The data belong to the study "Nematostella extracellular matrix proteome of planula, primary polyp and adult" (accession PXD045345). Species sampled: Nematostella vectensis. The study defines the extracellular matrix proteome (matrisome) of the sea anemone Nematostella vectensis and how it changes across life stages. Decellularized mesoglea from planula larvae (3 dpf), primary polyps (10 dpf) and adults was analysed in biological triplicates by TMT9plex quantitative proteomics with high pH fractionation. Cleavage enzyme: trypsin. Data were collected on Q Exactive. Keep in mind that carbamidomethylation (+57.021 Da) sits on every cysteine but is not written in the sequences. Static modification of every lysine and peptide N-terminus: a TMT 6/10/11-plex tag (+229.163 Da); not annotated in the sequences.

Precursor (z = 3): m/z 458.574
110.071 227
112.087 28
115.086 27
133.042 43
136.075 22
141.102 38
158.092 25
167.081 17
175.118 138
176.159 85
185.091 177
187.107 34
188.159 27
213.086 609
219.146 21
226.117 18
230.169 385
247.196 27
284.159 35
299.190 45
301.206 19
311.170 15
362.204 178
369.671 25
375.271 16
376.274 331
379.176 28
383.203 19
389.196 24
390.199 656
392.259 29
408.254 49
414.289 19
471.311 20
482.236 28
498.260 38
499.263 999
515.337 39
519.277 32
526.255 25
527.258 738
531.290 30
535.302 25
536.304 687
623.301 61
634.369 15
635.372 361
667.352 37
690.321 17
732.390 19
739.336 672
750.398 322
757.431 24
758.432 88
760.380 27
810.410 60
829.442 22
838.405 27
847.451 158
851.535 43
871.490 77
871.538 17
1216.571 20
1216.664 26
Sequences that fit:
1) CHPDVCK, 99%
PTMs: only the fixed ones; Chemical formula: C52[13C]8H98N14[15N]2O16S2; Calculated monoisotopic mass: 1372.6997 Da; Share of listed intensity explained: 82%; Bond coverage: 6 of 6; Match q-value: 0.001; Protein: NodB homology domain-containing protein (NEMVEDRAFT_v1g140878, A7T0W4); Organism: Nematostella vectensis; Residues the ladder does not order: none
Labelled peaks:
110.071 227 immonium H
112.087 28 none
115.086 27 none
133.042 43 immonium C(cam)
136.075 22 none
141.102 38 none
158.092 25 none
167.081 17 none
175.118 138 none
176.159 85 none
185.091 177 int. PD-CO
187.107 34 none
188.159 27 none
213.086 609 int. PD
219.146 21 none
226.117 18 none
230.169 385 intact tag
247.196 27 none
284.159 35 none
299.190 45 none
301.206 19 none
311.170 15 none
362.204 178 a(1)
369.671 25 none
375.271 16 none
376.274 331 y(1)
379.176 28 none
383.203 19 none
389.196 24 none
390.199 656 b(1)
392.259 29 none
408.254 49 none
414.289 19 none
471.311 20 none
482.236 28 none
498.260 38 none
499.263 999 a(2)
515.337 39 none
519.277 32 y(2)-NH3
526.255 25 none
527.258 738 b(2)
531.290 30 none
535.302 25 none
536.304 687 y(2)
623.301 61 none
634.369 15 none
635.372 361 y(3)
667.352 37 none
690.321 17 none
732.390 19 y(4)-H2O
739.336 672 b(4)
750.398 322 y(4)
757.431 24 none
758.432 88 none
760.380 27 none
810.410 60 a(5)
829.442 22 y(5)-H2O
838.405 27 b(5)
847.451 158 y(5)
851.535 43 none
871.490 77 none
871.538 17 none
1216.571 20 none
1216.664 26 none